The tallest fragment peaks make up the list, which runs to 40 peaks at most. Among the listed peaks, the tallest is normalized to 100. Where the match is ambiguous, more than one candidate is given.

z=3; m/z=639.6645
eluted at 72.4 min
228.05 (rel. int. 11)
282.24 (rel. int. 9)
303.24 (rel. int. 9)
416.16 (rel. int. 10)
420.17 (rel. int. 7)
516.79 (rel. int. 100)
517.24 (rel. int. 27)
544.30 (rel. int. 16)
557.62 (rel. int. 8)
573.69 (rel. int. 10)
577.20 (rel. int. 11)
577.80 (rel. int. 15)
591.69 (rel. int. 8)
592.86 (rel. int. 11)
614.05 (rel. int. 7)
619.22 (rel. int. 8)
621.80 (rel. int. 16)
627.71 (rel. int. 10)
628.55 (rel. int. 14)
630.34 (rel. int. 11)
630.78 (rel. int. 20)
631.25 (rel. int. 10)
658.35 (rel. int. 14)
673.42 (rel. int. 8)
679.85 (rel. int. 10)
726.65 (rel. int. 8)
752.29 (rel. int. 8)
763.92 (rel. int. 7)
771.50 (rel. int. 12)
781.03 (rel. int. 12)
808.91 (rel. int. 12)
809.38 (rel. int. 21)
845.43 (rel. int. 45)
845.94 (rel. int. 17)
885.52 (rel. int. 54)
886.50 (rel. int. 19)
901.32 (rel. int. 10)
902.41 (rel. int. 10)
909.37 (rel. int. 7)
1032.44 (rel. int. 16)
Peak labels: 303.24 = y2; 416.16 = y3; 544.30 = y4; 673.42 = y5; 1032.44 = y8; 516.79 = y8 2+; 573.69 = y9 2+; 630.78 = y10 2+; 679.85 = y11 2+; 845.43 = y14 2+; 909.37 = y15 2+; 228.05 = b2; 658.35 = b6; 771.50 = b7; 885.52 = b8; 886.50 = b8 13C
Possible identities: {"VKPSFVLNPM[Oxidation]DEQLQR": "secure, 99%"}
Formula: C84H137N23O26S
Monoisotopic mass: 1915.9826 Da
Explained intensity: 57%
Source protein: Bromo domain-containing protein (AB1Y20_002754, A0AB34JBA4)
Position in protein: 55-70
Observed mass: 1915.972 Da
Residues the ladder does not order: P3-F5, P9-D11, Q15-R16

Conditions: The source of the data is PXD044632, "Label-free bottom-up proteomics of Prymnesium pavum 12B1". The sample was prepared from Prymnesium parvum. Recorded for this sample: strain: 12B1; material: lyophilized cell pellet; extract: tryptic peptides (urea/SDS lysate). The sample was digested using trypsin. Instrument: Orbitrap Fusion, CID. MS2 resolution: low (0.5 m/z tolerance).